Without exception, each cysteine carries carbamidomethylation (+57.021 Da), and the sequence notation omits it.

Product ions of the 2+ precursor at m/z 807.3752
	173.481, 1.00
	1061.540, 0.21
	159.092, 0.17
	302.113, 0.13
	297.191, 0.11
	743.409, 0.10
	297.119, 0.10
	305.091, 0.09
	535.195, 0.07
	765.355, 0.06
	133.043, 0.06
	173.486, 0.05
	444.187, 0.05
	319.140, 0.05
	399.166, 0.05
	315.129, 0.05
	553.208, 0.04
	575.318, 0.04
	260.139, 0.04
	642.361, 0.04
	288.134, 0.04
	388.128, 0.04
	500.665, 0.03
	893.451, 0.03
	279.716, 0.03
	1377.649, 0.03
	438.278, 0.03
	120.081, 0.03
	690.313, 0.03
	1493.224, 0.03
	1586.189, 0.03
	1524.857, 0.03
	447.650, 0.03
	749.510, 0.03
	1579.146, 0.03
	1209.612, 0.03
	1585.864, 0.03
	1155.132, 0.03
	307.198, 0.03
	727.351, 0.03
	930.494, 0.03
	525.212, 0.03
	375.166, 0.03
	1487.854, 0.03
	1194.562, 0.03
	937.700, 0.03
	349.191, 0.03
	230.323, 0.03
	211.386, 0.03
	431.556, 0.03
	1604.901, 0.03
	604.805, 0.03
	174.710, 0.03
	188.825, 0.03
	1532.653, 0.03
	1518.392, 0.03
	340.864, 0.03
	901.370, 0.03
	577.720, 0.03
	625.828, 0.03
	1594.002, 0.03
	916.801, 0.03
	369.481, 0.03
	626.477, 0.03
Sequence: SGCTFPAKPTFTWN
Probability correct: 99%
Modifications: only the fixed ones; Theoretical neutral mass: 1612.7344 Da; Precursor error: +0.9 ppm; Explained intensity: 32%; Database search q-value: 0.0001; Order not fixed by the main ion series: S1-C3, P6-A7, P9-F11, W13-N14
Interpreted peaks: imm. F = 120.081, imm. C(cam) = 133.043, imm. W = 159.092, internal PAK = 297.191, y2-NH3 = 302.113, b3 = 305.091, y2 = 319.140, b4-H2O = 388.128, a5 = 525.212, b5-H2O = 535.195, b5 = 553.208, y10²⁺ = 604.805, internal PAKPTF = 642.361, y6 = 765.355, y7 = 893.451, y9 = 1061.540, b11 = 1194.562

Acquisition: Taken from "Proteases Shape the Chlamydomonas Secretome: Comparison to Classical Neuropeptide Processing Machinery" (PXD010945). Sample source (organism): Chlamydomonas reinhardtii. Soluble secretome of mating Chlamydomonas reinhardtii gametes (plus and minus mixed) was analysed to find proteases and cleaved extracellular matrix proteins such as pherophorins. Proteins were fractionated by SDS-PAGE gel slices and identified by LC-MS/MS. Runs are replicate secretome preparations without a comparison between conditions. Sample conditions: material: soluble secretome of mating gametes; extract: SDS-PAGE gel slice, tryptic digest. Proteins were digested with trypsin. Run on Orbitrap Fusion, fragmented with HCD.